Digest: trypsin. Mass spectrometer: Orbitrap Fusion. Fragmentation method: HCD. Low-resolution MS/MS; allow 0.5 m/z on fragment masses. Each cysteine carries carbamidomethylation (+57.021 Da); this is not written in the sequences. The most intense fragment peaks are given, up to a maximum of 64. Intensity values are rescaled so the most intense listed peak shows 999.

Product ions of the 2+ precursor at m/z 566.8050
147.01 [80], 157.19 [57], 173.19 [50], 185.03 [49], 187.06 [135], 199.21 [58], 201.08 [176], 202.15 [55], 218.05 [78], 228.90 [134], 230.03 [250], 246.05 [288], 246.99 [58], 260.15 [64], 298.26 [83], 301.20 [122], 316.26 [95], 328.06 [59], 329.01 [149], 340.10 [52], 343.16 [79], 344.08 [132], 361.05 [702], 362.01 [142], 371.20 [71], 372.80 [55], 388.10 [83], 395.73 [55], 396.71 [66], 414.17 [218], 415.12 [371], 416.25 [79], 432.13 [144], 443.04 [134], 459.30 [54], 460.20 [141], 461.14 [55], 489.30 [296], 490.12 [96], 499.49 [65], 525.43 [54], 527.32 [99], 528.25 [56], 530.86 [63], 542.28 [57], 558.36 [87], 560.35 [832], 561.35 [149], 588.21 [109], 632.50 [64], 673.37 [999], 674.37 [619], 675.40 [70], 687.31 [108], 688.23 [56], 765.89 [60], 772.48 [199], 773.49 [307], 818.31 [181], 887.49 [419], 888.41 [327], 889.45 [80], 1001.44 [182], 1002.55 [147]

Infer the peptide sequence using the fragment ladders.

A precursor at m/z 566.8050 with charge 2+ means a neutral mass of 1131.595 Da.

We read the y series from the C-terminus, starting from water plus a proton (19.018):
y1 147.01: +127.99 = K/Q
y2 260.15: +113.14 = L/I
y3 388.10: +127.95 = K/Q
y4 489.30: +101.20 = T
y5 560.35: +71.05 = A
y6 673.37: +113.02 = L/I
y7 772.48: +99.11 = V
y8 887.49: +115.01 = D
y9 1001.44: +113.95 = N
MH+ minus the last y ion: 131.16 = M

b series read N-terminus first; origin at a proton (1.007):
b2 246.05: +245.04 = a gap consistent with M + N
b3 361.05: +115.00 = D
b4 460.20: +99.15 = V

Spectrum assigned to MNDVIATQIK (calc. 1131.596 Da). The mass differences alone cannot distinguish L from I or K from Q.

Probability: 0.99
Peaks accounted for: y1 = 147.01; y2 = 260.15; y3 = 388.10; y4 = 489.30; y5 = 560.35; y6 = 673.37; y7 = 772.48; y8 = 887.49; y9 = 1001.44; b2 = 246.05; b3 = 361.05; b4 = 460.20; y3-NH3 = 371.20; y5-H2O = 542.28; b2-NH3 = 228.90; b3-H2O = 343.16; b3-NH3 = 344.08; b4-NH3 = 443.04; a2 = 218.05; a4 = 432.13; b3 M+1 = 362.01; b4 M+1 = 461.14; y4 M+1 = 490.12; y5 M+1 = 561.35; y9 M+1 = 1002.55